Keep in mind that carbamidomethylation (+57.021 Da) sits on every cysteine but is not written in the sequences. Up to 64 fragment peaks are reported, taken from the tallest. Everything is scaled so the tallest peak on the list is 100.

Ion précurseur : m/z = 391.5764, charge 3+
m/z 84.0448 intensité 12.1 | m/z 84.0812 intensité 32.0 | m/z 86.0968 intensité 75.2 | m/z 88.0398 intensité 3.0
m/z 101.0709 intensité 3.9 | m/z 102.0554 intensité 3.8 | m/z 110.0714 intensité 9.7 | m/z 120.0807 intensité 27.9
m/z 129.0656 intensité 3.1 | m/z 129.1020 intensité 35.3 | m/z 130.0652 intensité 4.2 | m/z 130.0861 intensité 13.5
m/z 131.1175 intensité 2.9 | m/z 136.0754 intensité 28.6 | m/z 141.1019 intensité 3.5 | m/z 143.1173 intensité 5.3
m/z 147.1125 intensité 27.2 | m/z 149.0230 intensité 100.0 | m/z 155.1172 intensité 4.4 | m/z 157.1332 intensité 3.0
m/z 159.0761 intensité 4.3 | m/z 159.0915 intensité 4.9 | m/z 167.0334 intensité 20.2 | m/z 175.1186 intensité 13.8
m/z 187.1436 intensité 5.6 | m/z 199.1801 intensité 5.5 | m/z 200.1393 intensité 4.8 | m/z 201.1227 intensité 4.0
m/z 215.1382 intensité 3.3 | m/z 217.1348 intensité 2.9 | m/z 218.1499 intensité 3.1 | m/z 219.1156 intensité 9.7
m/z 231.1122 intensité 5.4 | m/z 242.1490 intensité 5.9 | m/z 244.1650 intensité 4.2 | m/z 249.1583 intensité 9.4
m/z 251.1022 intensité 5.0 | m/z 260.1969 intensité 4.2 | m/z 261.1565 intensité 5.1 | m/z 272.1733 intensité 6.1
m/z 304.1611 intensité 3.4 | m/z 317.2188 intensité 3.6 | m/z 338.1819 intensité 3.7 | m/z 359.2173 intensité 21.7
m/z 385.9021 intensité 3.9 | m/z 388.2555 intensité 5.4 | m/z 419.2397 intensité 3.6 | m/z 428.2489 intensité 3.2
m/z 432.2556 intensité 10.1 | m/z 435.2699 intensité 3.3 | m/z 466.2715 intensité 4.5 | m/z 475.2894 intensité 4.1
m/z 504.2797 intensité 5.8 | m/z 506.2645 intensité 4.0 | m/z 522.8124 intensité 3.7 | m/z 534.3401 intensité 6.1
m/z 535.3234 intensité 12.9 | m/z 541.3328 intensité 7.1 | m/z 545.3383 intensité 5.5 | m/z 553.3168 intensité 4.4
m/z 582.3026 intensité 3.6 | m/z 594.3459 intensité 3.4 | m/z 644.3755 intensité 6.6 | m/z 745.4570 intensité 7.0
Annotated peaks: 84.0448 immonium E-H2O | 84.0812 immonium K-NH3 | 86.0968 immonium L/I | 102.0554 immonium E | 159.0915 immonium W | 175.1186 y1 | 249.1583 y6(3+) | 304.1611 y2 | 385.9021 precursor-NH3(3+) | 432.2556 y3 | 466.2715 y7(2+) | 522.8124 y8(2+) | 545.3383 y4 | 745.4570 y6
Peptide call: KLWSIIKER
Estimated confidence: 99%
Modified residues: none; Formula: C55H93N15O13; Monoisotopic mass: 1171.7077 Da; Share of listed intensity explained: 28%; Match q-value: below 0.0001; Source protein: Upstream activation factor subunit spp27 (A0A7M7GD48); Precursor neutral mass: 1171.707 Da; Residues the ladder does not order: S4-I5

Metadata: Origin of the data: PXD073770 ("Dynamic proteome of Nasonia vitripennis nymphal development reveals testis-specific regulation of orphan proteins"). The sample material stems from Nasonia vitripennis. The sample was digested using trypsin. MS/MS acquired on Q Exactive HF.